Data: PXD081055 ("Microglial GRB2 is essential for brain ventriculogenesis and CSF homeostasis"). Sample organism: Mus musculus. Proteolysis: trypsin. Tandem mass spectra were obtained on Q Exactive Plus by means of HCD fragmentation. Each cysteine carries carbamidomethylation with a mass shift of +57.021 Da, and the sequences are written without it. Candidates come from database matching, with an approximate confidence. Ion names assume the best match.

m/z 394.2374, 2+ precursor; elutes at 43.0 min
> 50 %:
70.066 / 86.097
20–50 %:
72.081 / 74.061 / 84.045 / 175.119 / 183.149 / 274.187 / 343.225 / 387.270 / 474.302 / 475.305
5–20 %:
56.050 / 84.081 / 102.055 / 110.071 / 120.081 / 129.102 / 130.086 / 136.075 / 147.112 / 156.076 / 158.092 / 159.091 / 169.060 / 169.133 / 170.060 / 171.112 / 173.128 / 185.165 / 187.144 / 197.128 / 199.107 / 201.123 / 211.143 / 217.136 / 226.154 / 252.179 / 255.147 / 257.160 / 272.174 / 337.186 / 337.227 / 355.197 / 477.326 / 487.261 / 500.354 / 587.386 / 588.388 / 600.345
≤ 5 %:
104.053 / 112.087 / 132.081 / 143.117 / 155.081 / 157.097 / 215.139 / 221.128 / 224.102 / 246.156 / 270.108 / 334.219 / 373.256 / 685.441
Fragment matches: [(86.10, "immonium L/I"), (387.27, "y3"), (175.12, "y1"), (274.19, "y2"), (72.08, "immonium V"), (84.05, "immonium E-H2O"), (74.06, "immonium T"), (102.06, "a1"), (500.35, "y4"), (257.16, "y2-NH3"), (158.09, "y1-NH3"), (169.06, "b2-H2O"), (270.11, "b3-H2O"), (112.09, "immonium R-NH3")]
Ranked matches: {"EGTLIVR": "very strong"}
PTMs: none | Molecular formula: C34H62N10O11 | Theoretical neutral mass: 786.4600 Da | Mass error: +0.4 ppm | Cleavages seen: 4 of 6 | Precursor neutral mass: 786.460 Da | Residues whose order the peaks leave open: E1-T3